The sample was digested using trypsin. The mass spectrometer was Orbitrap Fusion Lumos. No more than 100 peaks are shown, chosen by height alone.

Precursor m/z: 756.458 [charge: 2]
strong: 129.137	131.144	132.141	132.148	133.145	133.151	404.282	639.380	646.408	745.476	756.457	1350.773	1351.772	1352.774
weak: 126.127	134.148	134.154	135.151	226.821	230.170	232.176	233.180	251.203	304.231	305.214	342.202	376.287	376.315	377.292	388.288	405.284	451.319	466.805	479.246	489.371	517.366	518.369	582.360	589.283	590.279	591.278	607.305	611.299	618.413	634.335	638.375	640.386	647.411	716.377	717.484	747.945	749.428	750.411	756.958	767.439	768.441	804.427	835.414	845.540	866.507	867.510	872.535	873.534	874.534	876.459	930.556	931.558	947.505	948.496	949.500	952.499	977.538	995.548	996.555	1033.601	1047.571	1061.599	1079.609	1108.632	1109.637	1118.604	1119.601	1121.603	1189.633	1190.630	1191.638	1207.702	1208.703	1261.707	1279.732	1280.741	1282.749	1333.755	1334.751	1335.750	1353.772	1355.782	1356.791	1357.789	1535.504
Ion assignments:
- 126.13: tag reporter
- 129.14: tag reporter
- 131.14: tag reporter
- 132.14: tag reporter
- 132.15: tag reporter
- 133.15: tag reporter
- 133.15: tag reporter
- 134.15: tag reporter
- 134.15: tag reporter
- 135.15: tag reporter
- 305.21: whole tag
- 342.20: int LEV
- 376.29: a1
- 377.29: a1 iso1
- 404.28: b1
- 405.28: b1 iso1
- 451.32: y1
- 489.37: a2
- 517.37: b2
- 518.37: b2 iso1
- 582.36: y2
- 618.41: a3
- 639.38: y3
- 640.39: y3 iso1
- 646.41: b3
- 647.41: b3 iso1
- 717.48: a4
- 745.48: b4
- 747.95: parent-NH3^2+
- 749.43: y4-H2O
- 750.41: y4-NH3
- 756.46: parent^2+
- 756.96: parent^2+ iso1
- 767.44: y4
- 768.44: y4 iso1
- 845.54: a5
- 866.51: y5
- 867.51: y5 iso1
- 873.53: b5
- 874.53: b5 iso1
- 930.56: b6
- 931.56: b6 iso1
- 977.54: y6-H2O
- 995.55: y6
- 996.56: y6 iso1
- 1033.60: a7
- 1061.60: b7
- 1108.63: y7
- 1109.64: y7 iso1
Hits:
- [TMTpro]-VLEVQGMK[TMTpro], 99%
Formula: C55[13C]14H120N12[15N]4O18S; Theoretical neutral mass: 1510.9038 Da; Share of listed intensity explained: 76%; Bond coverage: 7 of 7; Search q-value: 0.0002